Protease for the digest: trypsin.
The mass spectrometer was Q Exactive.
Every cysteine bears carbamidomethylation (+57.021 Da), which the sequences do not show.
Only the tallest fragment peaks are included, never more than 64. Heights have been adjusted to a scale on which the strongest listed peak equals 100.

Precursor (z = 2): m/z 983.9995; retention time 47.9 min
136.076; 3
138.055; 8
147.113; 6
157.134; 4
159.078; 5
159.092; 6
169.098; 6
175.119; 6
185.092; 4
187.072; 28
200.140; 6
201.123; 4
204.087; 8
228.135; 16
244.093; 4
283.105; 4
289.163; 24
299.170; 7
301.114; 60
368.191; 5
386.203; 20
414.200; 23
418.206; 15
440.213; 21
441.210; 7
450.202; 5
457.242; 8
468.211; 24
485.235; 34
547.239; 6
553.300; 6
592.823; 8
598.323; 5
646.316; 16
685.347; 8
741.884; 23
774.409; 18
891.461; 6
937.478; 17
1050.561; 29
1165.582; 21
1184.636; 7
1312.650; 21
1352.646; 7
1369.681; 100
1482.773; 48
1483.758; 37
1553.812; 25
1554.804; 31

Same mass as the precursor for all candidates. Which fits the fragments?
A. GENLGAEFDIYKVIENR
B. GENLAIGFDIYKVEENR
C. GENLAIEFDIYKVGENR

Selected: B, GENLAIGFDIYKVEENR.

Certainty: very high
Interpreted peaks: 136.076 is Y immonium; 159.078 is a2; 175.119 is y1; 187.072 is b2; 200.140 is internal NL-CO; 228.135 is internal NL; 244.093 is internal EN; 283.105 is b3-H2O; 289.163 is y2; 299.170 is internal NLA; 301.114 is b3; 386.203 is a4; 414.200 is b4; 418.206 is y3; 457.242 is a5; 468.211 is b5-NH3; 485.235 is b5; 547.239 is y4; 598.323 is b6; 646.316 is y5; 685.347 is y11^2; 741.884 is y12^2; 774.409 is y6; 937.478 is y7; 1050.561 is y8; 1165.582 is y9; 1312.650 is y10; 1352.646 is y11-NH3; 1369.681 is y11; 1482.773 is y12; 1553.812 is y13; 1554.804 is y13 M+1